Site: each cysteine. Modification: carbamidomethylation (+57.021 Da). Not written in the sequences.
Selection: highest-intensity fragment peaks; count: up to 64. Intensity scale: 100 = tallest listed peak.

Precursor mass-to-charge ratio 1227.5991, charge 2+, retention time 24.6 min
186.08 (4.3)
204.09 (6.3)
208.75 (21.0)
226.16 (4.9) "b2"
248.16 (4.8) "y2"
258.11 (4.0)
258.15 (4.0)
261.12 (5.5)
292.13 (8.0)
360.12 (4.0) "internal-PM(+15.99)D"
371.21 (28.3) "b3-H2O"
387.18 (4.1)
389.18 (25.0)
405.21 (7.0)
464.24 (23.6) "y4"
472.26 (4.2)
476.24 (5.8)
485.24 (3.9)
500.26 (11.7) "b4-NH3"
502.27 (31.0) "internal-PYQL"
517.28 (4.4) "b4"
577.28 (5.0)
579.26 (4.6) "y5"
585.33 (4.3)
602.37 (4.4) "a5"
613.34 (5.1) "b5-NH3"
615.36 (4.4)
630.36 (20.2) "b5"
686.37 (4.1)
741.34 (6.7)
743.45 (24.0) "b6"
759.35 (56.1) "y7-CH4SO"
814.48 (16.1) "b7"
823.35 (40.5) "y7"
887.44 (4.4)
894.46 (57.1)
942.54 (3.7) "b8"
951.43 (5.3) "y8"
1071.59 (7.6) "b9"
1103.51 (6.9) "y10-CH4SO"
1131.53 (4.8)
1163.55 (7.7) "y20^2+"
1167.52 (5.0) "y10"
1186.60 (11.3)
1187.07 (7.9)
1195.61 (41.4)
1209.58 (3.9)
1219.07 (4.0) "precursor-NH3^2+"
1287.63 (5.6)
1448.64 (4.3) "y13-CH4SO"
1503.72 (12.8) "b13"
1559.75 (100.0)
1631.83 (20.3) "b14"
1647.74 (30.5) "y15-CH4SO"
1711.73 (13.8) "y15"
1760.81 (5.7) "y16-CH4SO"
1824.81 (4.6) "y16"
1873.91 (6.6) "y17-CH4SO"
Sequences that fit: {"KPYQLIAQESESEKPM(+15.99)DSETK": 0.99}
Modifications: oxidation on M16 | Molecular formula: C104H168N26O40S | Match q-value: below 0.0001 | Observed mass: 2453.184 Da

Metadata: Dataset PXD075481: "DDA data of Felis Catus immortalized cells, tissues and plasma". The material is from Felis catus. Recorded for this sample: material: brain tissue; health: healthy. Digestion was done with trypsin. MS/MS on Q Exactive HF, fragmentation by HCD.